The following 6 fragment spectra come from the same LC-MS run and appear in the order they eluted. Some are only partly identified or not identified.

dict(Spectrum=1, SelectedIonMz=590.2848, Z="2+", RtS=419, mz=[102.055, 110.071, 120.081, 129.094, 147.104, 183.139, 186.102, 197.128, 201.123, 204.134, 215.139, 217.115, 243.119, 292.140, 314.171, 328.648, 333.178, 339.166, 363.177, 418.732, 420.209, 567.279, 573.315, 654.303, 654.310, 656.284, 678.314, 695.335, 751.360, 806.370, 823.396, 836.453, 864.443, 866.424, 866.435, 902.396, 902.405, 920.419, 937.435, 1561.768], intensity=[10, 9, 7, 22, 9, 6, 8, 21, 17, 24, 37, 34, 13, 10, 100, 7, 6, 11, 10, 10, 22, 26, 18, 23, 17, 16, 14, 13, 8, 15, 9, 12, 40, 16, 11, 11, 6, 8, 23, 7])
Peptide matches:
1. ELNQQFSEGK, 0.99
Monoisotopic mass: 1178.5568 Da; Observed mass: 1178.555 Da
Peak identities:
| m/z | ion |
|---|---|
| 215.139 | a2 |
| 567.279 | y5 |
| 204.134 | y2 |
| 937.435 | y8 |
| 420.209 | y4 |
| 806.370 | y7-NH3 |
| 678.314 | y6-NH3 |
| 695.335 | y6 |
| 339.166 | b3-H2O |
| 102.055 | a1 |
| 823.396 | y7 |
| 920.419 | y8-NH3 |
| 120.081 | imm(F) |
| 333.178 | y3 |

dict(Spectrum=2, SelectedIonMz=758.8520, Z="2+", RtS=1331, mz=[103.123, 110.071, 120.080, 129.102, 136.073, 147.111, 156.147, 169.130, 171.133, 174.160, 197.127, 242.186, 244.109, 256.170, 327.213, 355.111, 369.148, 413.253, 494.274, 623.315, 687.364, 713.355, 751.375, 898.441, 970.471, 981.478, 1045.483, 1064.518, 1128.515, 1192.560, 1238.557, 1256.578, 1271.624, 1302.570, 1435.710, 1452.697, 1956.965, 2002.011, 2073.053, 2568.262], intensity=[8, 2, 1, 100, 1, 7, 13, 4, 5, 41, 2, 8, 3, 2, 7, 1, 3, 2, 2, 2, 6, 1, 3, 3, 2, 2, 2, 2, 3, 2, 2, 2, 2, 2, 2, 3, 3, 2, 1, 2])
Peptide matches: none found
Observed mass: 1515.689 Da

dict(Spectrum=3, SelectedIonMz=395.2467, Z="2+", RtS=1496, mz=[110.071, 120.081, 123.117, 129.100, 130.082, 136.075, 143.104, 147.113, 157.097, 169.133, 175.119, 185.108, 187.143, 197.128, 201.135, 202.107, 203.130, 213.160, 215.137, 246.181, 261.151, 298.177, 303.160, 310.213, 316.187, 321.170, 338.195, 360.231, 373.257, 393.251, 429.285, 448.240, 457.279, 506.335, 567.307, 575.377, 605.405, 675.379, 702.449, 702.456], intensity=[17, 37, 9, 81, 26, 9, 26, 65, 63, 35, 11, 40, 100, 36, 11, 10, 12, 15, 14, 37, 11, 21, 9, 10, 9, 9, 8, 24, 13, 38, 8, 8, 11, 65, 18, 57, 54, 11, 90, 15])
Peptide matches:
1. SPVIFVK, 0.98
Monoisotopic mass: 788.4796 Da; Observed mass: 788.479 Da
Peak identities:
| m/z | ion |
|---|---|
| 147.113 | y1 |
| 506.335 | y4 |
| 157.097 | a2 |
| 605.405 | y5 |
| 393.251 | y3 |
| 120.081 | imm(F) |
| 246.181 | y2 |
| 360.231 | int. VIF |
| 702.456 | y6 |
| 457.279 | int. PVIF |
| 310.213 | int. PVI |

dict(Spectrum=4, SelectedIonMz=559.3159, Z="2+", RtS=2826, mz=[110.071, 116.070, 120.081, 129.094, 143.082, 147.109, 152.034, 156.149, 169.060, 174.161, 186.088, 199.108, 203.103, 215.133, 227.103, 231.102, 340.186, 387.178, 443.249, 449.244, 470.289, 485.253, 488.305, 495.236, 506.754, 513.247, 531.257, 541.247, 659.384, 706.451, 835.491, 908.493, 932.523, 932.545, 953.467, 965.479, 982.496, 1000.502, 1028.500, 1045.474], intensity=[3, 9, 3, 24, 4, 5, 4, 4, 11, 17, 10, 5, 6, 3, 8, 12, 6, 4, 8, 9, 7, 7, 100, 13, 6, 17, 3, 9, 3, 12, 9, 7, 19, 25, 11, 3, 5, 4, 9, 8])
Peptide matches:
1. GQPELVSFLK, 0.70
2. another sequence or form, 0.30
Observed mass: 1116.617 Da
Peak identities:
| m/z | ion |
|---|---|
| 932.545 | y8 |
| 706.451 | y6 |
| 169.060 | b2-NH3 |
| 186.088 | b2 |
| 835.491 | y7 |
| 120.081 | imm(F) |

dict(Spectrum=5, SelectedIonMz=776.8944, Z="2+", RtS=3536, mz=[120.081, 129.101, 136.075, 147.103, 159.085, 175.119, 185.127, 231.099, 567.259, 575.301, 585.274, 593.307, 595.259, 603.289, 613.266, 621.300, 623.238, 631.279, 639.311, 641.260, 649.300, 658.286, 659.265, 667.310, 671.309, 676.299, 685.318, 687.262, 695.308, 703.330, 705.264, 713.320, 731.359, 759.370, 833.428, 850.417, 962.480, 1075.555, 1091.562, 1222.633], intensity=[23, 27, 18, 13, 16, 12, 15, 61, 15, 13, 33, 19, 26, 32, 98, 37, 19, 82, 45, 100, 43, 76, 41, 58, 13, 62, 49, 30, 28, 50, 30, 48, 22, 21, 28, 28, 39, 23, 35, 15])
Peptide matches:
1. TGATFLEWAISSNR, 0.85
2. another sequence or form, 0.15
Monoisotopic mass: 1551.7682 Da; Observed mass: 1551.774 Da
Peak identities:
| m/z | ion |
|---|---|
| 962.480 | y8 |
| 603.289 | y10-NH3++ |
| 833.428 | y7 |
| 120.081 | imm(F) |
| 1075.555 | y9 |
| 1222.633 | y10 |
| 175.119 | y1 |

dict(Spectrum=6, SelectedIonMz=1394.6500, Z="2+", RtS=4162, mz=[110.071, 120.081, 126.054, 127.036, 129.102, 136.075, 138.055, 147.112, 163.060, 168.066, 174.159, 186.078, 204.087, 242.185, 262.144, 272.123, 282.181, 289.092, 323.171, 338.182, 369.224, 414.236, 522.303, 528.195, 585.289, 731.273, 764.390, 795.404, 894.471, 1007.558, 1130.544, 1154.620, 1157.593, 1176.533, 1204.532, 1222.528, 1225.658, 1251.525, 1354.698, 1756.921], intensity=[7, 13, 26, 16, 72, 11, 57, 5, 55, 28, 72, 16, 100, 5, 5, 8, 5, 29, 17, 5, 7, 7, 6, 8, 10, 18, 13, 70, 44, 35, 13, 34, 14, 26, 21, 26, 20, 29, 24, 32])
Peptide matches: unidentified
Observed mass: 2787.285 Da

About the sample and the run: Peptides were generated by digestion with trypsin.